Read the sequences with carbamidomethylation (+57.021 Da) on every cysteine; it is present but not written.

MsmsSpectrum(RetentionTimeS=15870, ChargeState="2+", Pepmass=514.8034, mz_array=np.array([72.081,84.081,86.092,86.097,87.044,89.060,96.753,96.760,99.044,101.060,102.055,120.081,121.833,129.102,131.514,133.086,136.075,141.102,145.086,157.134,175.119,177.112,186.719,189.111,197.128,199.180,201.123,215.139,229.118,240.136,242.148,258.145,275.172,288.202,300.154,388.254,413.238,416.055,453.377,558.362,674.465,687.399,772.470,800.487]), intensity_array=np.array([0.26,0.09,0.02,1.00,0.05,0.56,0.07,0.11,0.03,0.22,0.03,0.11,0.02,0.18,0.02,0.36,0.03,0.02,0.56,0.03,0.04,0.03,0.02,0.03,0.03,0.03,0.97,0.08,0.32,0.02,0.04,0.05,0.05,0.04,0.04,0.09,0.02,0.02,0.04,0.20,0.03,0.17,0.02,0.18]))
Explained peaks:
275.172	y2 +QK
388.254	y3 +L
558.362	y5 +GL
687.399	y6 +E
800.487	y7 +L
229.118	b2 +DI
129.102	y1-H2O
258.145	y2-NH3
201.123	a2
242.148	int(LQ)
300.154	int(LEG)
413.238	int(ILEG)
84.081	Imm-K-NH3
86.097	Imm-L/I
102.055	Imm-E
Assignment: DILEGLLQK [confident]
Chemical formula: C46H81N11O15; Calculated monoisotopic mass: 1027.5914 Da; Bond coverage: 5 of 8; From protein: Non-specific serine/threonine protein kinase (TRIADDRAFT_27989, B3S191); Location: 362-370; Measured neutral mass: 1027.592 Da; Order not fixed by the main ion series: D1-I2, G5-L6, Q8-K9

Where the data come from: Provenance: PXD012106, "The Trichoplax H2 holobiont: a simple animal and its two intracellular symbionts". Sample from Trichoplax sp. H2. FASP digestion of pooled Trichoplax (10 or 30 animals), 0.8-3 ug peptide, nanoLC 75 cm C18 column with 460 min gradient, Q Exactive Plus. Recorded for this sample: material: whole animals. Proteolysis was carried out with trypsin. Which fragmentation method? HCD.